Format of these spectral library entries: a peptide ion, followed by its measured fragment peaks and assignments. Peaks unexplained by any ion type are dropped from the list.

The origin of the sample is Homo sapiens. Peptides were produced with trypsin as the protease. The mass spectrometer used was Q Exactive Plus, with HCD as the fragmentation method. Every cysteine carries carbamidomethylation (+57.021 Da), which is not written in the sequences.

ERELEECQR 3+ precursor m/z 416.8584
```text
786.364 [122] b6
703.284 [198] y5-18
657.321 [356] b5
639.306 [111] b5-18
629.323 [153] a5
592.250 [671] y4
574.239 [322] y4-18
528.277 [520] b4
510.267 [421] b4-18
500.280 [252] a4
463.208 [856] y3
446.181 [139] y3-17
415.193 [659] b3
397.183 [556] b3-18
387.199 [258] a3
303.177 [452] y2
286.151 [745] b2
269.123 [210] b2-17
268.140 [343] b2-18
175.119 [999] y1
158.093 [159] y1-17
133.043 [143] Imm-C(cam)
112.087 [350] Imm-R-17
102.055 [848] a1
```
Confidence: 0.99

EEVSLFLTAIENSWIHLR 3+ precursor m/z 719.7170
```text
1339.707 [480] y11
1238.658 [428] y10
1167.626 [558] y9
1054.543 [898] y8
1037.515 [163] y8-17
925.498 [623] y7
811.456 [287] y6
724.424 [262] y5
670.359 [170] y11^2+
538.346 [318] y4
427.183 [360] b4-18
425.261 [573] y3
348.192 [258] SLF internal
340.150 [332] b3-18
288.203 [309] y2
261.159 [411] LF internal
259.092 [714] b2
241.081 [499] b2-18
233.165 [403] LF-28 internal
231.097 [528] a2
215.139 [195] LT internal
201.123 [303] SL internal
197.129 [197] LT-18 internal
187.108 [157] VS internal
175.119 [446] y1
173.128 [274] SL-28 internal
169.097 [261] VS-18 internal
120.081 [999] Imm-F
110.072 [194] Imm-H
102.055 [189] a1
```
Confidence: 0.99

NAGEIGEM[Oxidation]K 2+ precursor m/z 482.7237
```text
850.398 [119] y8
786.398 [165] y8-64
779.359 [300] y7
715.361 [498] y7-64
593.295 [286] y5
529.299 [272] y5-64
480.212 [445] y4
416.213 [291] y4-64
300.155 [94] GEI internal
294.148 [352] y2
258.108 [100] AGE internal
243.109 [89] b3
230.150 [219] y2-64
226.082 [79] b3-17
187.071 [161] GE internal
186.087 [534] b2
171.113 [112] IG internal
169.060 [91] b2-17
159.076 [96] GE-28 internal
158.092 [999] a2
147.113 [266] y1
130.086 [179] y1-17
129.102 [361] y1-18
102.055 [260] Imm-E
```
Confidence: 0.99

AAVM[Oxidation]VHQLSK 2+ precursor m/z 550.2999
```text
957.513 [98] y8
858.455 [275] y7
794.452 [318] y7-64
711.415 [352] y6
625.311 [98] b6
612.349 [370] y5
561.312 [97] b6-64
479.264 [110] y8^2+
475.288 [228] y4
458.262 [113] y4-17
447.263 [141] y8-64^2+
429.730 [110] y7^2+
397.730 [127] y7-64^2+
389.185 [134] b4
347.229 [118] y3
266.123 [87] HQ internal
242.150 [254] b3
237.135 [78] VH internal
234.145 [184] y2
209.141 [74] VH-28 internal
147.113 [337] y1
143.082 [321] b2
130.086 [280] y1-17
129.102 [999] y1-18
115.087 [306] a2
110.072 [227] Imm-H
```
Confidence: 0.99